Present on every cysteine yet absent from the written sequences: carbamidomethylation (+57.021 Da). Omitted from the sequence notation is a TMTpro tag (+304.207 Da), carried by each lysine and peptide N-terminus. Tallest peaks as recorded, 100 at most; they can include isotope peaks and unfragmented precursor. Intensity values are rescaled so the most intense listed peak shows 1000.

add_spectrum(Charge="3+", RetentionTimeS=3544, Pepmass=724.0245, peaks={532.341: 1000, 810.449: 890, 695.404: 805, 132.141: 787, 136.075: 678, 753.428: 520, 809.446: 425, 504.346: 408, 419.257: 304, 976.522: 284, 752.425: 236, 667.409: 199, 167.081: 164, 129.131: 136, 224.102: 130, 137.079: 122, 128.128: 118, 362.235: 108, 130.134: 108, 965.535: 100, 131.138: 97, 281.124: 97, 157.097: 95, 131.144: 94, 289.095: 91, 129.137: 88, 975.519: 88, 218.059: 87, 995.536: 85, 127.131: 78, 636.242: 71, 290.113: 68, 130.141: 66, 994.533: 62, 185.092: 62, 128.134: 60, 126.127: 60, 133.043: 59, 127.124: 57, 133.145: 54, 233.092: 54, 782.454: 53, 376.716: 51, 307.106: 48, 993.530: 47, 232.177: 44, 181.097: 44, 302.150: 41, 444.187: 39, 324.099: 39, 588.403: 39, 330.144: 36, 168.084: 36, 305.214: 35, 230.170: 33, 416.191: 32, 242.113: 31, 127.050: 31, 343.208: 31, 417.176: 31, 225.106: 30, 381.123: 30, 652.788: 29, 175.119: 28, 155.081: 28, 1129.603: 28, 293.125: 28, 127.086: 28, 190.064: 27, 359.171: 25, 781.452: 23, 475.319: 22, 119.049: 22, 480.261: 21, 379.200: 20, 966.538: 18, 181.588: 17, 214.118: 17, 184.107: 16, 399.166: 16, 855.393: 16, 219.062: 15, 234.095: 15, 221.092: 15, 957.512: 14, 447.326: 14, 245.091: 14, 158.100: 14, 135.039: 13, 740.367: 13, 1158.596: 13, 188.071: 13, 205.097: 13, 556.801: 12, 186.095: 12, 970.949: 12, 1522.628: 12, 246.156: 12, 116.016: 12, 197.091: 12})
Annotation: y1 +R = 175.119; y2 +A = 246.156; y3 +P = 343.208; y6(2+) +EER = 379.200; y11(2+) = 652.788; b1 +G = 362.235; b2 +L = 475.319; b3 +L = 588.403; y6-17 = 740.367; y7-17 = 855.393; a2 = 447.326; immonium Y = 136.075; intact tag = 305.214; tag reporter = 126.127; tag reporter = 127.124; tag reporter = 127.131; tag reporter = 128.128; tag reporter = 128.134; tag reporter = 129.131; tag reporter = 129.137; tag reporter = 130.134; tag reporter = 130.141; tag reporter = 131.138; tag reporter = 131.144; tag reporter = 132.141; tag reporter = 133.145; immonium Y 13C = 137.079
Sequence: GLLYDSSEEDEERPAR (confidence 90%)
Elemental formula: C85[13C]7H145N23[15N]2O35 | Precursor mass error: +0.3 ppm | Intensity explained: 28% | Protein match: DNA replication licensing factor MCM2 (Mcm2, P97310) | Location: 134-149 | Organism: Mus musculus

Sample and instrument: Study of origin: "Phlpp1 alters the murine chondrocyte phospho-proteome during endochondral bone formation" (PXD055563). Source organism: Mus musculus. The sample: material: chondrocytes; extract: total protein (unenriched); fraction: 04. The enzyme used for digestion was trypsin. Instrument used: Orbitrap Fusion Lumos.